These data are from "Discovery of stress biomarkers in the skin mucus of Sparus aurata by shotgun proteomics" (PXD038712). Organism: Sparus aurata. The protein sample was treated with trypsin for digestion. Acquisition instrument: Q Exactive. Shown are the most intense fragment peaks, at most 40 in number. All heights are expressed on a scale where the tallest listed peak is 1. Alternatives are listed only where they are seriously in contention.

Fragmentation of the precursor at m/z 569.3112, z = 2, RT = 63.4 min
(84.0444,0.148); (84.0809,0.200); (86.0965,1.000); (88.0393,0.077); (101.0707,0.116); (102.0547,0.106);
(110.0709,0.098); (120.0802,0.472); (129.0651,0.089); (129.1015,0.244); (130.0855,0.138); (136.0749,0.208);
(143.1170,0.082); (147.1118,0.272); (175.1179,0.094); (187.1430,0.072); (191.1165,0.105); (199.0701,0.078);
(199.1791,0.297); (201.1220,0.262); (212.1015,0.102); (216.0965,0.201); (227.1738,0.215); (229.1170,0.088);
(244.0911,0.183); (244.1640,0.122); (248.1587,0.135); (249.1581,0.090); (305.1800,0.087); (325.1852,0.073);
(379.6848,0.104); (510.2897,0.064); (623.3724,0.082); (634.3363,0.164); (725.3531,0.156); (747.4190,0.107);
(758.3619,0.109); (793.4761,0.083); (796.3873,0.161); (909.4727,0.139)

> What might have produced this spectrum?
* TNEGLLYVTK | almost certain, 99%

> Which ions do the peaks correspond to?
84.0444 = imm(E-H2O) | 84.0809 = imm(K-NH3) | 86.0965 = imm(L/I) | 102.0547 = imm(E) | 129.1015 = y1-H2O+ | 130.0855 = y1-NH3+ | 136.0749 = imm(Y) | 147.1118 = y1+ | 199.0701 = b2-NH3+ | 216.0965 = b2+ | 248.1587 = y2+ | 510.2897 = y4+ | 623.3724 = y5+ | 793.4761 = y7+
Likely co-fragmented peptide: GDAFITVETGK [z=2] - 244.0911 = b3+ | 305.1800 = y3+ | 634.3363 = y6+ | 747.4190 = y7+